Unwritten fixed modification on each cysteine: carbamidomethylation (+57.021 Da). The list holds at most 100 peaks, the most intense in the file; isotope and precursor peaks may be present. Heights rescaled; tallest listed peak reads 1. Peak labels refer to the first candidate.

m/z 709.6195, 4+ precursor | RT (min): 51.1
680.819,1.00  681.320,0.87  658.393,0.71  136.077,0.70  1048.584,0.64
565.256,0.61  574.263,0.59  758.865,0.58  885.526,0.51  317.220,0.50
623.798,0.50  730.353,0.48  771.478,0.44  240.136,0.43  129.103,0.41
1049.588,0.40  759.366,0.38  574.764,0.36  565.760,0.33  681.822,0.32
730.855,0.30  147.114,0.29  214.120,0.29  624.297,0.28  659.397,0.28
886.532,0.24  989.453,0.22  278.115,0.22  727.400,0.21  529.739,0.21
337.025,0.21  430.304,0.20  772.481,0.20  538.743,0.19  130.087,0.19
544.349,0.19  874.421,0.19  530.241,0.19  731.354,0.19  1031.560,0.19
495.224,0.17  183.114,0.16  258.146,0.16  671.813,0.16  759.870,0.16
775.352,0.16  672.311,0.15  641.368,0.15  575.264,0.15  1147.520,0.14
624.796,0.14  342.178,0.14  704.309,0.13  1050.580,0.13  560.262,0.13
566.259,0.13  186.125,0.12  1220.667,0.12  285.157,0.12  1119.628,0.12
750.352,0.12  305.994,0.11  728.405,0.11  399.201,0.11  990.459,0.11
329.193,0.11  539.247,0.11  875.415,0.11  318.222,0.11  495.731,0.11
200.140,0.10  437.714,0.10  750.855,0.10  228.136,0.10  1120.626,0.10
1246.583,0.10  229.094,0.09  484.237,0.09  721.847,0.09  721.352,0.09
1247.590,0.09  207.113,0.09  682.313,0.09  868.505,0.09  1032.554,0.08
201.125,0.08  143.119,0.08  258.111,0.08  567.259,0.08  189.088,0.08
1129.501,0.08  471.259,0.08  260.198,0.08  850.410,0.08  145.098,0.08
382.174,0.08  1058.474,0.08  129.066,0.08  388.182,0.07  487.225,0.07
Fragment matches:
147.114 y1
260.198 y2
317.220 y3
430.304 y4
544.349 y5
658.393 y6
771.478 y7
885.526 y8
1048.584 y9
1119.628 y10
1220.667 y11
129.066 b2
258.111 b3
704.309 b7
775.352 b8
388.182 b8 2+
874.421 b9
437.714 b9 2+
989.453 b10
495.224 b10 2+
538.743 b11 2+
1147.520 b12
574.263 b12 2+
1246.583 b13
623.798 b13 2+
680.819 b14 2+
730.353 b15 2+
758.865 b16 2+
129.103 y1-H2O
130.087 y1-NH3
641.368 y6-NH3
1031.560 y9-NH3
1058.474 b11-H2O
529.739 b11-H2O 2+
1129.501 b12-H2O
565.256 b12-H2O 2+
671.813 b14-H2O 2+
721.352 b15-H2O 2+
721.847 b15-NH3 2+
750.352 b16-NH3 2+
850.410 b18-NH3 2+
183.114 internal VT-H2O
186.125 internal VN-CO
200.140 internal NI-CO
201.125 internal VT
214.120 internal VN
228.136 internal NI
229.094 internal NN
240.136 internal SAV-H2O
258.146 internal SAV
278.115 internal YN
285.157 internal AVN
342.178 internal NIN
399.201 internal NNIG
136.077 imm. Y
318.222 y3 M+1
530.241 b11-H2O 2+ M+1
539.247 b11 2+ M+1
565.760 b12-H2O 2+ M+1
566.259 b12-H2O 2+ M+2
574.764 b12 2+ M+1
575.264 b12 2+ M+2
624.297 b13 2+ M+1
624.796 b13 2+ M+2
659.397 y6 M+1
672.311 b14-H2O 2+ M+1
681.320 b14 2+ M+1
681.822 b14 2+ M+2
730.855 b15 2+ M+1
731.354 b15 2+ M+2
750.855 b16-NH3 2+ M+1
759.366 b16 2+ M+1
759.870 b16 2+ M+2
772.481 y7 M+1
886.532 y8 M+1
990.459 b10 M+1
1049.588 y9 M+1
1120.626 y10 M+1
1247.590 b13 M+1
Peptide: AGEATHHAVDSAVNVGVTAYNINNIGIK, 99%
Chemical formula: C122H195N37O41 | Calculated monoisotopic mass: 2834.4311 Da | Precursor error: +6.3 ppm | Share of listed intensity explained: 90% | From protein: Spartin (SPART, Q8N0X7) | Location: 583-610 | Organism: Homo sapiens | Residues whose order the peaks leave open: A1-G2, A4-H7

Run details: Species: Homo sapiens. Fragmentation: HCD.